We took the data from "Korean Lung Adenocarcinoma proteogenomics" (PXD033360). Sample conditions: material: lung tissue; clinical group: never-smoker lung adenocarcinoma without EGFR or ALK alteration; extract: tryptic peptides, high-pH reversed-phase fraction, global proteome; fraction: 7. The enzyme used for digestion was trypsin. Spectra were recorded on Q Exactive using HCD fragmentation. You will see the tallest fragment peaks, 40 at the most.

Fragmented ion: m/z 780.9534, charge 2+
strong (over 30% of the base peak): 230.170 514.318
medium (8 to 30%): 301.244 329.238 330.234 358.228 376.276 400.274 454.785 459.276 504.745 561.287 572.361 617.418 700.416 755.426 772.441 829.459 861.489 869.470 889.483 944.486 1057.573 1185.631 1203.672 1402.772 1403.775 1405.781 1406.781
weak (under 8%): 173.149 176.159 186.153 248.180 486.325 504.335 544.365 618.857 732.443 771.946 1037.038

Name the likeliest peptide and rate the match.
[TMT6plex]-QTLQEDLQK[TMT6plex], 0.99

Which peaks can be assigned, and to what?
m/z 376.276: y1
m/z 504.335: y2
m/z 617.418: y3
m/z 732.443: y4
m/z 861.489: y5
m/z 1203.672: y8
m/z 358.228: b1
m/z 459.276: b2
m/z 572.361: b3
m/z 700.416: b4
m/z 829.459: b5
m/z 944.486: b6
m/z 1057.573: b7
m/z 1185.631: b8
m/z 486.325: y2-H2O
m/z 330.234: a1
m/z 544.365: a3
m/z 771.946: precursor-H2O++
m/z 772.441: precursor-NH3++
m/z 230.170: cleaved tag

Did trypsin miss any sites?
No missed sites.